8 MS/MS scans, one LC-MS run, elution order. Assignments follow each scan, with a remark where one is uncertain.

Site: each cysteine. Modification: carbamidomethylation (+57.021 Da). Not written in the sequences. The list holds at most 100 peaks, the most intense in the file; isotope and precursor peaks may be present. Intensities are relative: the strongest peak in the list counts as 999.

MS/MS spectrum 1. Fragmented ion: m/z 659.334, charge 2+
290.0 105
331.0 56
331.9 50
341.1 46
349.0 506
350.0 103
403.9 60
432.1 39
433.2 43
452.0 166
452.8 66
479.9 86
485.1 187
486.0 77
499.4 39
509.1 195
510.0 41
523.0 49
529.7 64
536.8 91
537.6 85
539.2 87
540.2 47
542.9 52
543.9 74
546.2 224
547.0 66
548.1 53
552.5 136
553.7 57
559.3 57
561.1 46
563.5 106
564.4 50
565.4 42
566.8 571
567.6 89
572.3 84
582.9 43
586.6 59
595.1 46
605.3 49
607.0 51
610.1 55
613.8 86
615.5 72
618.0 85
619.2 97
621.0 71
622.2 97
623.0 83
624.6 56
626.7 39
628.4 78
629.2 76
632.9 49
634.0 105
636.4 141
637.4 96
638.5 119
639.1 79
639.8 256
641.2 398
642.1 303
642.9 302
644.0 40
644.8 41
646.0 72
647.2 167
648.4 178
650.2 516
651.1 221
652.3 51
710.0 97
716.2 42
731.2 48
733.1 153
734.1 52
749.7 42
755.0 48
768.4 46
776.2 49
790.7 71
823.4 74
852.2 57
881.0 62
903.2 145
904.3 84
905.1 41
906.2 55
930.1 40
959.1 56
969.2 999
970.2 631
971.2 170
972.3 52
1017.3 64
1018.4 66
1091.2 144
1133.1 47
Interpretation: not identified

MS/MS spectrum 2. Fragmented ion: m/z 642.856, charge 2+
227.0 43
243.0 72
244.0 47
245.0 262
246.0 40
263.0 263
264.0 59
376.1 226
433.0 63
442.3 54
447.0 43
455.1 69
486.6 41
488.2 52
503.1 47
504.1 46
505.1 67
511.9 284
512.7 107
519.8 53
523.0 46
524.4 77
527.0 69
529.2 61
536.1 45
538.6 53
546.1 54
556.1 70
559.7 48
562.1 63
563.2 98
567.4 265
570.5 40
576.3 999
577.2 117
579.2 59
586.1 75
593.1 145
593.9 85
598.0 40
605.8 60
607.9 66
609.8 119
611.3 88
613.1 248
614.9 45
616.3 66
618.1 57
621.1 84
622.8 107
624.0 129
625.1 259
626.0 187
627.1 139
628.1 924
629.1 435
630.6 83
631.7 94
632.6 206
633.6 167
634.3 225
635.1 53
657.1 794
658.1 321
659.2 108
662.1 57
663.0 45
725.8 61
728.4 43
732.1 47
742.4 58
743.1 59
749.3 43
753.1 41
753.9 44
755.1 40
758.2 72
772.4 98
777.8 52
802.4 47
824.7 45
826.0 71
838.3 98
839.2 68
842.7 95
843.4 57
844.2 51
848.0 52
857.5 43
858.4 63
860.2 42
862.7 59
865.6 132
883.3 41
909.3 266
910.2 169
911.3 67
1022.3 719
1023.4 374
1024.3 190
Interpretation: KLAESVPLAVEE
Assignment confidence: speculative
Peak assignments:
- y3, 376.1
- y4, 447.0
- b5, 529.2
- b6-NH3, 611.3
- b6, 628.1
- b6 13C, 629.1
- y6, 657.1
- y6 13C, 658.1
- b8, 838.3
- b8 13C, 839.2
- y8, 843.4
- b9, 909.3
- b9 13C, 910.2

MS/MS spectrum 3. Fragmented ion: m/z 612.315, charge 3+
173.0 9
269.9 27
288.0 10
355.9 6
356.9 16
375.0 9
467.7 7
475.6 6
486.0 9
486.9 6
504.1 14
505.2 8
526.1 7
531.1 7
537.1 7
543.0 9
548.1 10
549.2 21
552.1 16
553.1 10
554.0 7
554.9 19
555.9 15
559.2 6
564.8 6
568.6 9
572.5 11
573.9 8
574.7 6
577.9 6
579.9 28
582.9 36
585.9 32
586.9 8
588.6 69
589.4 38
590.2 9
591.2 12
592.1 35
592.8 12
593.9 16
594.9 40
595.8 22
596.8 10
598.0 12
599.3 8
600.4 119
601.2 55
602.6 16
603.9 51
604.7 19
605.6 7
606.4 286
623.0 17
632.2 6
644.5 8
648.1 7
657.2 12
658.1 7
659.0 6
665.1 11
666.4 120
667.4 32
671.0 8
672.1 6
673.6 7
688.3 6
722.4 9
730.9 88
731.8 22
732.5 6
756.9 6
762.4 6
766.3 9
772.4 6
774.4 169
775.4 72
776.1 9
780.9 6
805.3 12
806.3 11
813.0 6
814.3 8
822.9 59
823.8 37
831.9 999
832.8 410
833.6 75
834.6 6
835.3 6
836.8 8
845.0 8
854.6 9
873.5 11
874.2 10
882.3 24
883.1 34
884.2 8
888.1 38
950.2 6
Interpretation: ATDSESTEEILEAALKK
Assignment confidence: good
Peak assignments:
- b11-H2O++, 579.9
- prec-H2O+++, 606.4
- y12++, 666.4
- y13++, 730.9
- y14++, 774.4
- y15-H2O++, 822.9
- y15++, 831.9
- y16++, 882.3

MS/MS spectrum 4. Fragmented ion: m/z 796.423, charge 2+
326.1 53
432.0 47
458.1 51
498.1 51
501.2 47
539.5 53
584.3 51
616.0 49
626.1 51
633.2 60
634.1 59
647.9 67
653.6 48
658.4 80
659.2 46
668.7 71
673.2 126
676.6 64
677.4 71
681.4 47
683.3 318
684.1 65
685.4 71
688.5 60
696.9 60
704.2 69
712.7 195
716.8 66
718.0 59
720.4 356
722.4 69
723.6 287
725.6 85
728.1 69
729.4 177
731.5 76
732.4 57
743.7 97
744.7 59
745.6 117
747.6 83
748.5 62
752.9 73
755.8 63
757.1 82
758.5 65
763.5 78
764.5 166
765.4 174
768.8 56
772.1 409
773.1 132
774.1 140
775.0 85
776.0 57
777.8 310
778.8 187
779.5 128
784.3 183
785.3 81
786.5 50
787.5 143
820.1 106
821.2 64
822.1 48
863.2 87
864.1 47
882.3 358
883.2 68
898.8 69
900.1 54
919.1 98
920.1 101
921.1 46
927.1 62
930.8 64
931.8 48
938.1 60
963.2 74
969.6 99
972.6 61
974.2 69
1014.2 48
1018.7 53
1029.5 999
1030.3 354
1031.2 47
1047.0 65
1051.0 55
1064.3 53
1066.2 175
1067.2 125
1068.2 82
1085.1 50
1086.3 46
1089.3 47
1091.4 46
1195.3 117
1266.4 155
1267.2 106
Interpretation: LLVAEFM(ox)PNETLAK
Assignment confidence: tentative
Peak assignments:
- b3, 326.1
- y4, 432.0
- a5, 498.1
- b6, 673.2
- y12++, 683.3
- y7, 772.1
- y7 13C, 773.1
- b7, 820.1
- b7 13C, 821.2
- y8, 919.1
- b9-NH3, 1014.2
- y9, 1066.2
- y9 13C, 1067.2
- y10, 1195.3
- y11, 1266.4

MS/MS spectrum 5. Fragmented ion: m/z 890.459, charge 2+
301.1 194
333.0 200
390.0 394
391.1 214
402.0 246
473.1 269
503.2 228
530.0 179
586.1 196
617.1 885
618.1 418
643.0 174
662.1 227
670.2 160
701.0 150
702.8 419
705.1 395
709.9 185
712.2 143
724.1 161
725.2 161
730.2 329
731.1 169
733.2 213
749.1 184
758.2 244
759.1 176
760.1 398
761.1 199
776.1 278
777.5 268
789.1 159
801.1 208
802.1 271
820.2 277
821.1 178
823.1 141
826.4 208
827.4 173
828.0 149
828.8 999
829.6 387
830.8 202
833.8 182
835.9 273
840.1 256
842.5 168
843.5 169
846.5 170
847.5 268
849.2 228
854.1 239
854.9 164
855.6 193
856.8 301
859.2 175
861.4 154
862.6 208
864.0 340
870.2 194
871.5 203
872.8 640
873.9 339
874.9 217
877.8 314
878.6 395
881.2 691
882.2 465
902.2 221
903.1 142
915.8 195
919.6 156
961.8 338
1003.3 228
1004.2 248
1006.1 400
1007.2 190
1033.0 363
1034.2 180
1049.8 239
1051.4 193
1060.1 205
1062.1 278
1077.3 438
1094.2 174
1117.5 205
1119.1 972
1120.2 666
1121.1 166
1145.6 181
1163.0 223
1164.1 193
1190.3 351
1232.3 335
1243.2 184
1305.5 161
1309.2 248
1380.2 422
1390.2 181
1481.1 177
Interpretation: LFTADIGCTAINLGTGR
Assignment confidence: firm
Peak assignments:
- y3, 333.0
- y4, 390.0
- y5, 503.2
- b5-H2O, 530.0
- y6, 617.1
- y6 13C, 618.1
- b6-H2O, 643.0
- y14++, 709.9
- y7-H2O, 712.2
- y7, 730.2
- y7 13C, 731.1
- y15++, 760.1
- y8, 801.1
- y16++, 833.8
- prec-H2O++, 881.2
- y9, 902.2
- y9 13C, 903.1
- y11, 1119.1
- y11 13C, 1120.2
- y12, 1232.3

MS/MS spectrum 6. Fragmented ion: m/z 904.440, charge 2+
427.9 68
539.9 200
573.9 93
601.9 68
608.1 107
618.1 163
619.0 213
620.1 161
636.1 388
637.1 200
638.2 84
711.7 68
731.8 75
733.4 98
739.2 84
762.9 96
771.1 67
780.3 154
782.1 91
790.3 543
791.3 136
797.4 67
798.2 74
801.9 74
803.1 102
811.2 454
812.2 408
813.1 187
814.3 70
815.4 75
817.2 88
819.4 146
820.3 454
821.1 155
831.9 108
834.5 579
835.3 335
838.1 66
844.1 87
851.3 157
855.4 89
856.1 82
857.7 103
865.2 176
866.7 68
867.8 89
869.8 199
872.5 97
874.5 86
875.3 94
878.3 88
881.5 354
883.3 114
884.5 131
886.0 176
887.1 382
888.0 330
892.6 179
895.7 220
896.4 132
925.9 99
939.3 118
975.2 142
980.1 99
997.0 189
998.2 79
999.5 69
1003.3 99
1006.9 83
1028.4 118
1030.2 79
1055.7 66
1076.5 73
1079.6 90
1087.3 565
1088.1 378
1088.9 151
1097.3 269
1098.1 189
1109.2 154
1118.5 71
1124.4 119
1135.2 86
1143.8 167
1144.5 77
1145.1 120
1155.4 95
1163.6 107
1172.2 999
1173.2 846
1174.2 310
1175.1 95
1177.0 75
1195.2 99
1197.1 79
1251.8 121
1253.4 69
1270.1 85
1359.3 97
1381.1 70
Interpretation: no peptide assigned

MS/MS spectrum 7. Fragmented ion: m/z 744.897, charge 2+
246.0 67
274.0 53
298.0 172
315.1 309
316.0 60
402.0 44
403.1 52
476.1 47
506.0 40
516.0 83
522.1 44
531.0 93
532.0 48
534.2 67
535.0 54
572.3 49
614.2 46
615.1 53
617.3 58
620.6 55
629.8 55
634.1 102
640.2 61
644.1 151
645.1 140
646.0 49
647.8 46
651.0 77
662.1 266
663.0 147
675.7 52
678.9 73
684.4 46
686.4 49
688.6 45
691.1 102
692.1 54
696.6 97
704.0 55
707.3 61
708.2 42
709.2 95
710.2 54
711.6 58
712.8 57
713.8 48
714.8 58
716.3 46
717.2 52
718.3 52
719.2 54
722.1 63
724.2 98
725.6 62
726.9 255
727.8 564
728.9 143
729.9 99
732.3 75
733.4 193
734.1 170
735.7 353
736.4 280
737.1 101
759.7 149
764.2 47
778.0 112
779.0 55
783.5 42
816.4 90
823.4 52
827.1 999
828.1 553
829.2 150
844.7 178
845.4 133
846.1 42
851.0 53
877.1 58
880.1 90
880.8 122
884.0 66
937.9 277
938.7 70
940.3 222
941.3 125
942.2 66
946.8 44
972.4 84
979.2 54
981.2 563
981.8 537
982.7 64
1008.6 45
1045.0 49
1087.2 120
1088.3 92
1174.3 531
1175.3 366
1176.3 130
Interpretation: WQSFIPDLVNAAK
Assignment confidence: fair
Peak assignments:
- b2-NH3, 298.0
- b2, 315.1
- b3, 402.0
- y4, 403.1
- b4-H2O, 531.0
- y6, 615.1
- a5, 634.1
- b5-H2O, 644.1
- b5, 662.1
- b5 13C, 663.0
- prec-H2O++, 735.7
- y8, 827.1
- y8 13C, 828.1
- y9, 940.3
- y9 13C, 941.3
- y10, 1087.2
- y10 13C, 1088.3
- y11, 1174.3
- y11 13C, 1175.3

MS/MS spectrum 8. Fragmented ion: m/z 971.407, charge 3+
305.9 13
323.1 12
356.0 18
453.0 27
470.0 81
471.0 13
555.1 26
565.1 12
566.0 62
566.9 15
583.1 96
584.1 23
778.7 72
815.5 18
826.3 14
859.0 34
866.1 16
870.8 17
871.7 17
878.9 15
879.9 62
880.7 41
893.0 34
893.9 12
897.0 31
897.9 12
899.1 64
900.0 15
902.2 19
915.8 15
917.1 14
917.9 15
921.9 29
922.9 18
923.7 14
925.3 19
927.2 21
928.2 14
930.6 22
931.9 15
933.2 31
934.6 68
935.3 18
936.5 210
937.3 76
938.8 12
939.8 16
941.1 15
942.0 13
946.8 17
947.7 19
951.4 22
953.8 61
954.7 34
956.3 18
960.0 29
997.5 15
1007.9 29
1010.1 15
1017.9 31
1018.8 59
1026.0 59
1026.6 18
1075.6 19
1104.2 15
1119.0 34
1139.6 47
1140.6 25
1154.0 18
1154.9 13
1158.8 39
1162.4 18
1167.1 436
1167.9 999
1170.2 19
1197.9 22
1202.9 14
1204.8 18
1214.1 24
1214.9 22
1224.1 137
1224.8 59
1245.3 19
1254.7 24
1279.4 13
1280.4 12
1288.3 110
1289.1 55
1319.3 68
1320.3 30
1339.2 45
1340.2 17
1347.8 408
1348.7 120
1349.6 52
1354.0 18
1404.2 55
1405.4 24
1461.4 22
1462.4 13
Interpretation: NEELAANYLLDHMDEFENEDDEGLS
Assignment confidence: good
Peak assignments:
- b15++, 879.9
- b17++, 1017.9
- b19++, 1139.6
- y21++, 1214.1
- b21++, 1254.7
- b22++, 1319.3
- b23++, 1347.8
- b24++, 1404.2

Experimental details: The peptides result from digestion with trypsin. The fragments were produced by CID. Fragment m/z values are accurate only to about 0.5.